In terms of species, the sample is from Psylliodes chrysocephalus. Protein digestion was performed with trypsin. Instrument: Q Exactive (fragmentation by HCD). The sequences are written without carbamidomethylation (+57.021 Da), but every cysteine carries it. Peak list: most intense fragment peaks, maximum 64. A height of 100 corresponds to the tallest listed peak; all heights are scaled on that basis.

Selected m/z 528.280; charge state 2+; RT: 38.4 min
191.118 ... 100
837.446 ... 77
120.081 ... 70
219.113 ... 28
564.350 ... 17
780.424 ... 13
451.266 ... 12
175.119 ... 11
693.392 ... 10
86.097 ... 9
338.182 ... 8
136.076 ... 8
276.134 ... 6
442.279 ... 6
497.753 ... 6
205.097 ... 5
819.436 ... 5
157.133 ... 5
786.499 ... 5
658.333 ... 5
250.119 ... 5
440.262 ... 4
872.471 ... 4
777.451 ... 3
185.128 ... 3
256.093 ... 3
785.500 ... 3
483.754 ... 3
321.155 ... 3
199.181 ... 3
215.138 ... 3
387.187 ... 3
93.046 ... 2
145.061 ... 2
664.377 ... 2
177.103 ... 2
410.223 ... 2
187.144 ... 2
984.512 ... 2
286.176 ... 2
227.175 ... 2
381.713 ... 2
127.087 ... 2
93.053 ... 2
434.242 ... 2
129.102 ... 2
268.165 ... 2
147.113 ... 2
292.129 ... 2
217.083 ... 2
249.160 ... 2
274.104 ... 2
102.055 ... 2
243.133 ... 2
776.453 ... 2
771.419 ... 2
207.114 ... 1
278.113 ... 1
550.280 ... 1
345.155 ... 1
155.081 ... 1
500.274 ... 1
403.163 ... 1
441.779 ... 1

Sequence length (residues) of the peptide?
Residues: 9.

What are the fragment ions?
175.12,y1 +R
338.18,y2 +Y
451.27,y3 +L
564.35,y4 +I
693.39,y5 +E
780.42,y6 +S
837.45,y7 +G
984.51,y8 +F
219.11,b2 +AF
276.13,b3 +G
321.16,y2-NH3
434.24,y3-NH3
381.71,y6-H2O^2+
819.44,y7-H2O
410.22,y7-H2O^2+
483.75,y8-H2O^2+
345.16,b4-H2O
191.12,a2
145.06,int GS
177.10,int FG-CO
199.18,int IL-CO
205.10,int FG
215.14,int EI-CO
217.08,int SE
227.18,int IL
243.13,int EI
256.09,int GSE-H2O
274.10,int GSE
292.13,int FGS
387.19,int GSEI
86.10,imm L/I
102.06,imm E
120.08,imm F
136.08,imm Y

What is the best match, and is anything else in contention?
AFGSEILYR
Est. probability: 0.99
Other contenders: none

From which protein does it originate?
Apolipophorin (PSYICH_LOCUS3168, A0A9P0CET2), residues 751 to 759.

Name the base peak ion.
m/z 191.118 is due to a2, that is, the first 2 residues (AF), charge 1+, minus CO.

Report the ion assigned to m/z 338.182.
m/z 338.182 is identified as y2, representing the last 2 residues (YR), charge 1+.